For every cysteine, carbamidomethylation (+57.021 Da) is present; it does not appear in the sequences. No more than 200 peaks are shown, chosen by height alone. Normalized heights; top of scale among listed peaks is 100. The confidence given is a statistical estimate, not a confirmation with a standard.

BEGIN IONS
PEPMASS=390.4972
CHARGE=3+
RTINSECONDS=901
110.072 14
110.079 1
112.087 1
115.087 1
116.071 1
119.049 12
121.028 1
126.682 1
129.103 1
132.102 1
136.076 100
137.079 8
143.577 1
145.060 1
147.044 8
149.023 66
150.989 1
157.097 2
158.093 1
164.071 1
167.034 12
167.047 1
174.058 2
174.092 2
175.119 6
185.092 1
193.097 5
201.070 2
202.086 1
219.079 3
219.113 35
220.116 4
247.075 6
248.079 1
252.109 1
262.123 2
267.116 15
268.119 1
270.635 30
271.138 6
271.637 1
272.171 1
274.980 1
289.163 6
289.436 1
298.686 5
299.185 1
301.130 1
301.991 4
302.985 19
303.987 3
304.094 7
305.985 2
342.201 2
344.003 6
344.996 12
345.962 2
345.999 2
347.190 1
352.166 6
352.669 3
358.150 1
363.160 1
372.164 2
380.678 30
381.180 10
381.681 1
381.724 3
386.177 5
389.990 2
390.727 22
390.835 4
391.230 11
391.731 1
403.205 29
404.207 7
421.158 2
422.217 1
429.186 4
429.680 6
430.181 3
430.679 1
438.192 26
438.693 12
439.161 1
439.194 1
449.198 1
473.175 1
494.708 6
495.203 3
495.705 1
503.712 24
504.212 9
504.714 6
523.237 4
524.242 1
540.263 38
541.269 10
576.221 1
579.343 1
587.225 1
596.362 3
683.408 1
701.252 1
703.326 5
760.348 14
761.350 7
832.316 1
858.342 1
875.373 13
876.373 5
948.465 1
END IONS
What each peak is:
mz,ion
175.119,y1+ +R
289.163,y2+ +N
403.205,y3+ +N
540.263,y4+ +H
270.635,y4++
703.326,y5+ +Y
352.166,y5++
760.348,y6+ +G
380.678,y6++
875.373,y7+ +D
438.192,y7++
503.712,y8++ +M
158.093,y1-NH3+
386.177,y3-NH3+
523.237,y4-NH3+
262.123,y4-NH3++
372.164,y6-NH3++
858.342,y7-NH3+
429.186,y7-H2O++
429.680,y7-NH3++
494.708,y8-H2O++
495.203,y8-NH3++
267.116,a2+
219.079,int(MD-CO)
247.075,int(MD)
252.109,int(HN)
301.130,int(YH)
304.094,int(MDG)
358.150,int(GYH)
473.175,int(DGYH)
110.072,immonium H
112.087,immonium R-NH3
136.076,immonium Y
137.079,immonium Y isotope
248.079,int(MD) isotope
268.119,a2+ isotope
271.138,y4++ isotope
271.637,y4++ 2nd isotope
352.669,y5++ isotope
381.180,y6++ isotope
381.681,y6++ 2nd isotope
404.207,y3+ isotope
430.181,y7-NH3++ isotope
430.679,y7-NH3++ 2nd isotope
438.693,y7++ isotope
439.194,y7++ 2nd isotope
495.705,y8-NH3++ isotope
504.212,y8++ isotope
504.714,y8++ 2nd isotope
524.242,y4-NH3+ isotope
541.269,y4+ isotope
761.350,y6+ isotope
876.373,y7+ isotope
Putative peptide: YMDGYHNNR, 0.99
Chemical formula: C49H68N16O16S | Mass error: -1.9 ppm | Matched intensity: 64% | Cleavages seen: 8 of 8 | Taxon: Homo sapiens | Measured neutral mass: 1168.470 Da | Residues the ladder does not order: none

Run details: Organism(s): Homo sapiens. Tandem mass spectra were obtained by HCD.